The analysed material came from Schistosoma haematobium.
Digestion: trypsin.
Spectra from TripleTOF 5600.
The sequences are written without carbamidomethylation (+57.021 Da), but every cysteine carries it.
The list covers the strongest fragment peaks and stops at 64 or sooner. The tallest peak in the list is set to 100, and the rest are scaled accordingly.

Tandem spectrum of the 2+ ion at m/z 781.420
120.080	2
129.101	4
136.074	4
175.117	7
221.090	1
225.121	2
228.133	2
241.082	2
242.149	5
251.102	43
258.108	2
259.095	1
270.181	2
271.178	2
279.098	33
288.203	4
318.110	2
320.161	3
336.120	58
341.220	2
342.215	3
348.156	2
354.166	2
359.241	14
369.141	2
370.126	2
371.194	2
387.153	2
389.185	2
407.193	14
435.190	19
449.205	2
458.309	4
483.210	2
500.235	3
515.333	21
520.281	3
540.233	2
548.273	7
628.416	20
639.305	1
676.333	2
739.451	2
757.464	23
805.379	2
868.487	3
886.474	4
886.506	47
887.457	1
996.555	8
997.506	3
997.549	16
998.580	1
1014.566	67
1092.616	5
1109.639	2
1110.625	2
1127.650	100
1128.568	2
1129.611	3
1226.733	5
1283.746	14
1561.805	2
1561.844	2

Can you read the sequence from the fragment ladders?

In neutral form, the 2+ precursor at m/z 781.420 has a mass of 1560.825 Da.

Here is the y series, read from the C-terminus and starting from water plus a proton (19.018):
y1 175.117: +156.099 = R
y2 288.203: +113.086 = L/I
y3 359.241: +71.038 = A
y4 458.309: +99.068 = V
y5 515.333: +57.024 = G
y6 628.416: +113.083 = L/I
y7 757.464: +129.048 = E
y8 886.506: +129.042 = E
y9 1014.566: +128.060 = Q
y10 1127.650: +113.084 = L/I
y11 1226.733: +99.083 = V
y12 1283.746: +57.013 = G
How far from the last y ion to MH+? 278.09 = a gap that could be D + Y, or M + M(+15.99)

b ladder from the N-terminus, baseline proton = 1.007:
b2 279.098: +278.091 = a gap that could be D + Y, or F + M, or M + M(+15.99)
b3 336.120: +57.022 = G
b4 435.190: +99.070 = V
b5 548.273: +113.083 = L/I
b6 676.333: +128.060 = Q
b7 805.379: +129.046 = E

What the steps support is (278.091 Da)GVLQEELGVALR; they leave the rest open. L is written for L/I.

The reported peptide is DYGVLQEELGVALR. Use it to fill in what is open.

The gap of 278.091 is DY, calculated 278.090.
Peptide mass: 1560.815 Da (calculated).

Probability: 0.99
Annotated peaks:
m/z 136.074: immonium Y
m/z 175.117: y1
m/z 241.082: internal EE-18
m/z 242.149: internal LQ
m/z 251.102: a2
m/z 258.108: internal QE
m/z 259.095: internal EE
m/z 270.181: internal GVL
m/z 271.178: y2-17
m/z 279.098: b2
m/z 288.203: y2
m/z 318.110: b3-18
m/z 320.161: internal YGV
m/z 336.120: b3
m/z 341.220: internal VLQ
m/z 342.215: y3-17
m/z 359.241: y3
m/z 369.141: internal QEE-18
m/z 371.194: internal LQE
m/z 387.153: internal QEE
m/z 407.193: a4
m/z 435.190: b4
m/z 458.309: y4
m/z 500.235: internal LQEE
m/z 515.333: y5
m/z 520.281: a5
m/z 548.273: b5
m/z 628.416: y6
m/z 676.333: b6
m/z 739.451: y7-18
m/z 757.464: y7
m/z 805.379: b7
m/z 868.487: y8-18
m/z 886.506: y8
m/z 996.555: y9-18
m/z 997.549: y9-17
m/z 1014.566: y9
m/z 1109.639: y10-18
m/z 1110.625: y10-17
m/z 1127.650: y10
m/z 1226.733: y11
m/z 1283.746: y12